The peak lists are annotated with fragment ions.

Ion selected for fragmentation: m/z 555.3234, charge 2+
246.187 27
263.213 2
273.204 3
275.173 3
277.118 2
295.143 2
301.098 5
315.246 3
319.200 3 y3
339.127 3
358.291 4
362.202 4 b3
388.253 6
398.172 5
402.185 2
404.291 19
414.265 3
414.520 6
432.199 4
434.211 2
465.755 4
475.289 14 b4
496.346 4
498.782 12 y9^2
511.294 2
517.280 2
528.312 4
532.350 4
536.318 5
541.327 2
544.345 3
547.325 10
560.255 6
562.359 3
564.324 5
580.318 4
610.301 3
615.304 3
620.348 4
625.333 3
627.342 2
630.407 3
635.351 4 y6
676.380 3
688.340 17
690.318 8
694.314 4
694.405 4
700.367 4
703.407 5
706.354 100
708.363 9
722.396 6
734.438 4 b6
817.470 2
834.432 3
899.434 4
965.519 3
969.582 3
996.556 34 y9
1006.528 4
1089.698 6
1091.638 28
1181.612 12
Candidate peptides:
* IFTIKMGTAK (moderate)
* LFFINVQTK (very low)
The evidence is split between these peptides.

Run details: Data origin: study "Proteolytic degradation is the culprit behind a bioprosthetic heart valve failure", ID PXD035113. The specimen is from Homo sapiens. The study asks which factors drive structural valve deterioration of bioprosthetic heart valves fixed with ethylene glycol diglycidyl ether (EGDE) instead of glutaraldehyde. Proteomes of EGDE-treated bioprosthetic valves explanted because of structural valve deterioration were compared with native aortic valves excised for calcific aortic valve disease. Proteins were proteolysed with trypsin. Spectra from maXis.